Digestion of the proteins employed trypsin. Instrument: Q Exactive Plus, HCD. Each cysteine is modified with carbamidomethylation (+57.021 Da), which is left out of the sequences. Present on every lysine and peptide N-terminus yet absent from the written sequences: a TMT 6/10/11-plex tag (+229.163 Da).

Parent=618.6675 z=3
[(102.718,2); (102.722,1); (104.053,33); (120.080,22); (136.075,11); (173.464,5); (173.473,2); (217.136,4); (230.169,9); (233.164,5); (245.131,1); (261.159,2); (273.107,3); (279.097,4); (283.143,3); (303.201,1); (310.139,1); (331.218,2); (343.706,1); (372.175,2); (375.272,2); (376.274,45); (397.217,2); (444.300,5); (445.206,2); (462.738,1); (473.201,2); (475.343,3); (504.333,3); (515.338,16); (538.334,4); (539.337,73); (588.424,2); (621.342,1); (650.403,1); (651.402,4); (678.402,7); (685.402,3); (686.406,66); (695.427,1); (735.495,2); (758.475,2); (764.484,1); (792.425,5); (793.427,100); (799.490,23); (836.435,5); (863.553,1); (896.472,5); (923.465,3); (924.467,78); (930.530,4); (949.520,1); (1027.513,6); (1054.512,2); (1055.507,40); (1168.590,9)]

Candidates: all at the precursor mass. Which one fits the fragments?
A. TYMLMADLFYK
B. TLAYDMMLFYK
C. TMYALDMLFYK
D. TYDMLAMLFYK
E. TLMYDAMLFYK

Which one? B, TLAYDMMLFYK.

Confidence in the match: very strong
Identified fragments:
104.053 imm. M
120.080 imm. F
136.075 imm. Y
217.136 int(ML-CO)
230.169 intact tag
233.164 int(LF-CO)
245.131 int(ML)
261.159 int(LF)
279.097 int(YD)
331.218 b1+
343.706 y3++
376.274 y1+
444.300 b2+
515.338 b3+
539.337 y2+
650.403 a4+
678.402 b4+
686.406 y3+
793.427 b5+
799.490 y4+
896.472 a6+
924.467 b6+
930.530 y5+
1027.513 a7+
1055.507 b7+
1168.590 b8+